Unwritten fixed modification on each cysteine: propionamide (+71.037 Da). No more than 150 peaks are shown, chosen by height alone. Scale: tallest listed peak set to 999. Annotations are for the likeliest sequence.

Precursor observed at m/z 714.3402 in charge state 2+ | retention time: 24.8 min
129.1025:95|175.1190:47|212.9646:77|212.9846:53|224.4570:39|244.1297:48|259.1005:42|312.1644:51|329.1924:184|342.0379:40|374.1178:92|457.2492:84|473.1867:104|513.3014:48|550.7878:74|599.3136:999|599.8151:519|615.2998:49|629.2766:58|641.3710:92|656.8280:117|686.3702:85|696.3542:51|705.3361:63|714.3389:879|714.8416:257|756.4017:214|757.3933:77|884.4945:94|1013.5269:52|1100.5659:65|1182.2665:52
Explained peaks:
y1: 175.1190
KD internal: 244.1297
y3-17: 312.1644
y3: 329.1924
y4: 457.2492
y10^2+: 550.7878
y11^2+: 599.3136
y11^2+ isotope: 599.8151
y6: 641.3710
y12^2+: 656.8280
p-18^2+: 705.3361
p^2+: 714.3389
p^2+ isotope: 714.8416
y7: 756.4017
y8: 884.4945
y9: 1013.5269
y10: 1100.5659
Top candidate: DDPSEKDALQPGR
Certainty: secure, 99%
Modifications: none; Theoretical neutral mass: 1426.6688 Da; Precursor mass error: -2.1 ppm; Explained intensity: 80%; Cleavages seen: 10 of 12; Order taken from the database: A8-L9, P11-G12

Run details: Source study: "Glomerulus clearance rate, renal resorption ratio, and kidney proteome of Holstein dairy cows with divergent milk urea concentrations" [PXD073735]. Biological source: Bos taurus. Experimental condition: strain: German Holstein; material: kidney cortex and medulla; medium: total mixed ration, 15% crude protein. Proteolysis was carried out with trypsin. Recorded on Q Exactive HF.